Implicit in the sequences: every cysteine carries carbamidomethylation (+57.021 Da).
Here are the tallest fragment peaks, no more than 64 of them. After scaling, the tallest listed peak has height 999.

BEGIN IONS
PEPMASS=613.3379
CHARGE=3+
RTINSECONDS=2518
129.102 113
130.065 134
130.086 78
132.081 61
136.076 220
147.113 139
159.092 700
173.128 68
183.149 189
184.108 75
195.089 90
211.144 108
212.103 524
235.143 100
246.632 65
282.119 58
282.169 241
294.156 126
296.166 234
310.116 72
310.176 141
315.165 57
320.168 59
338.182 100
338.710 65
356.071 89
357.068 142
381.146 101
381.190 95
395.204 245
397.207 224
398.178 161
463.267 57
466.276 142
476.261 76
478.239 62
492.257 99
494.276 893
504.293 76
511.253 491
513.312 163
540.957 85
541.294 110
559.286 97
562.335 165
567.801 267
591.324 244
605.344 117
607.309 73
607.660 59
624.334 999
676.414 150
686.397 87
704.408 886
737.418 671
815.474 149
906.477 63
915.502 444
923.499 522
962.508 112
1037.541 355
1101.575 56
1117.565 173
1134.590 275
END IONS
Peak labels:
ion	m/z
y5	624.334
b5	494.276
b7	704.408
imm(W)	159.092
y6	737.418
PN internal	212.103
y7	923.499
y4	511.253
b9	915.502
y8	1037.541
y9	1134.590
y9^2	567.801
b4	395.204
b6	591.324
b6^2	296.166
y3	397.207
imm(Y)	136.076
PL-CO internal	183.149
y9-NH3	1117.565
a7	676.414
a5	466.276
y2	310.176
y1	147.113
HGV internal	294.156
y1-H2O	129.102
PL internal	211.144
b3	338.182
y9-NH3^2	559.286
SHGV internal	381.190
HG internal	195.089
b7-H2O	686.397
y1-NH3	130.086
b5-H2O	476.261
PN-CO internal	184.108
y5-NH3	607.309
a2	173.128
y7-NH3	906.477
b3-H2O	320.168
p-NH3^3	607.660
SHG internal	282.119
INS internal	315.165
b10	1101.575
ID: LSHGVPLPNWLINSYK
Match probability: 0.99
Mods: none
Molecular formula: C87H132N22O22
Calculated mass: 1836.9887 Da
Precursor mass error: +1.7 ppm
Cleavages seen: 13 of 15

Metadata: The sample comes from Homo sapiens. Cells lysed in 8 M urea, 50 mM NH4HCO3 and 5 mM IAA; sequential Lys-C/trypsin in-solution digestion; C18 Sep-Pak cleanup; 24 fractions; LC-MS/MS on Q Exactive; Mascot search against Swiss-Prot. The technique used to fragment the peptides was HCD.